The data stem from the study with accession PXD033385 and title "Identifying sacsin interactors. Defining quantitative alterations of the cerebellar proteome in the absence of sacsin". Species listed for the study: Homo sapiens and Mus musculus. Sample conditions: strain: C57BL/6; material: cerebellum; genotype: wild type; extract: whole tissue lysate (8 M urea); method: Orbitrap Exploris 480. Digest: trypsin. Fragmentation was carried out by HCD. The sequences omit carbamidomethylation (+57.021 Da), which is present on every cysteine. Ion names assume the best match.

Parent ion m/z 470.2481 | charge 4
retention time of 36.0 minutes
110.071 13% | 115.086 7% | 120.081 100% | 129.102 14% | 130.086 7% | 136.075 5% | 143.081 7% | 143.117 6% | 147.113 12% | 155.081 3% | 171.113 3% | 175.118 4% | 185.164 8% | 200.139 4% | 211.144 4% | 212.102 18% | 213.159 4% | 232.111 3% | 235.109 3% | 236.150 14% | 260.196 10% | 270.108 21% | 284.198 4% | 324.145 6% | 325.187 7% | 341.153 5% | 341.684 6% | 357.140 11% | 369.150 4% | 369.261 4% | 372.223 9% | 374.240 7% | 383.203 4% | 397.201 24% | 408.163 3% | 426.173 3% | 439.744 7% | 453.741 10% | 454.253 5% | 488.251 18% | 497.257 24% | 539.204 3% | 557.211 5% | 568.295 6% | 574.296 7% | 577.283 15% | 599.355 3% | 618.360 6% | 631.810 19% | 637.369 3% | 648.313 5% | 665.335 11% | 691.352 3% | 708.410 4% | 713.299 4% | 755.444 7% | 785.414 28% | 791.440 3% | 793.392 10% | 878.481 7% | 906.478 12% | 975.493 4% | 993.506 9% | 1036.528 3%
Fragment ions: 110.071 immonium H | 175.118 y_1+ | 185.164 a_2+ | 213.159 b_2+ | 284.198 b_3+ | 488.251 y_4+ | 577.283 y_11++ | 691.352 y_13++ | 785.414 y_7+
Interpretation: VIAVNEVGSSHPSLPSER
Conf.: 0.90
Close rivals: none close
Chemical formula: C80H132N24O28; Theoretical neutral mass: 1876.9643 Da; Cleavages seen: 7 of 17; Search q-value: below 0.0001; Protein: Neurofascin (Nfasc, Q810U3); Position in protein: 702-719; Protein's organism: Mus musculus; Observed mass: 1876.963 Da